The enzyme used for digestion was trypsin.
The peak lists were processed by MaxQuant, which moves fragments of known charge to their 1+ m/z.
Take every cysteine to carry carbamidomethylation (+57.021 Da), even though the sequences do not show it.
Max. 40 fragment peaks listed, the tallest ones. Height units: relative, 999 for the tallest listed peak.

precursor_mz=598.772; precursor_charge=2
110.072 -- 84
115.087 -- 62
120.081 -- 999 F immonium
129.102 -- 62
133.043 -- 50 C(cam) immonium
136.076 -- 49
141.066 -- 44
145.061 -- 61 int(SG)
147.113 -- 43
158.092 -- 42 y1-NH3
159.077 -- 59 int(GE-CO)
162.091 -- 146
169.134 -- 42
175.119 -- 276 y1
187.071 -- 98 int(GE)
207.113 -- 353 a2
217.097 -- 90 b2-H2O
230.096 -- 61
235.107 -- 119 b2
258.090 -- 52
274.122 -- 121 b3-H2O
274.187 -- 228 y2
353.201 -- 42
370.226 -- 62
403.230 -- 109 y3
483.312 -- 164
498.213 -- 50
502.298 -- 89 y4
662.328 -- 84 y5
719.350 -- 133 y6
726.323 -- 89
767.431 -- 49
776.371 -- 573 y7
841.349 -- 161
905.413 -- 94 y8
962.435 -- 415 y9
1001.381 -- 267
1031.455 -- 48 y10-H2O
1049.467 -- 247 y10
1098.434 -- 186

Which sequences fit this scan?
FSGEGGCVEVR
Confidence: confident
Other possibilities: none

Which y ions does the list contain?
y1, y2, y3, y4, y5, y6, y7, y8, y9 and y10.

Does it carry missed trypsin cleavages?
Missed sites: 0.